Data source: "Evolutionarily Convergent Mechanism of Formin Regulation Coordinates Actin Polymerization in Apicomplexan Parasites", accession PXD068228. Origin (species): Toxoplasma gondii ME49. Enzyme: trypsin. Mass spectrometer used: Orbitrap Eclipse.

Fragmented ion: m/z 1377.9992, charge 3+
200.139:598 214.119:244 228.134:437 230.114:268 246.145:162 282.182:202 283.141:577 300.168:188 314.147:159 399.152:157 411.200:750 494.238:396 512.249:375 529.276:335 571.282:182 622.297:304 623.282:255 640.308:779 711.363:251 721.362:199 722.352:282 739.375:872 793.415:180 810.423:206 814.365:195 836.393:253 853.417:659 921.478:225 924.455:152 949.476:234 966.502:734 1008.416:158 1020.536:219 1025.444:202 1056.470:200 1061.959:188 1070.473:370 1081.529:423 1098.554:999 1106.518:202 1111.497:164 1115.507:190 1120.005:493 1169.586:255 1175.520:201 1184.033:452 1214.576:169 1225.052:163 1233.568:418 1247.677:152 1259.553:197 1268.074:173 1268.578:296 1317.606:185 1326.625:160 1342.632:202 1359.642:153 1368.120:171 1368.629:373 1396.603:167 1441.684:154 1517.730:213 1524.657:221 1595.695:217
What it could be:
1) GPEDNQGQQAPHHQAGGEGPFVQVSVTPLAPGQQTQVNIN [90%]
Mods: none | Elemental formula: C176H271N55O61 | Calculated monoisotopic mass: 4130.9794 Da | Precursor error: -0.9 ppm | Bonds covered: 14 of 39 | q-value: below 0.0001 | Measured neutral mass: 4130.976 Da | Order not fixed by the main ion series: G1-D4, N5-A10, P11-H12, G16-F21, S25-V26, T27-L29, P31-N38, I39-N40
Fragment matches: 1098.55 [y10], 640.31 [internal-PGQQTQ], 411.20 [internal-PGQQ], 283.14 [internal-PGQ], 1120.01 [b22^2+], 1184.03 [b23^2+], 228.13 [y2-H2O], 1081.53 [y10-NH3], 1233.57 [b24^2+], 512.25 [internal-PGQQT], 1368.63 [b27-NH3^2+], 1070.47 [b21^2+], 1268.58 [b25-NH3^2+], 1169.59 [y11], 1524.66 [b14], 1595.70 [b15], 1517.73 [b30^2+], 1025.44 [b10], 282.18 [internal-PLA], 1175.52 [b23-NH3^2+], 1259.55 [b12], 1061.96 [b21-NH3^2+], 1317.61 [b26-H2O^2+], 1268.07 [b25-H2O^2+], 1368.12 [b27-H2O^2+], 1396.60 [b13], 1111.50 [b22-NH3^2+], 1225.05 [b24-NH3^2+], 246.15 [y2], 1326.63 [b26^2+], 314.15 [internal-QGQ], 1008.42 [b10-NH3], 399.15 [b4]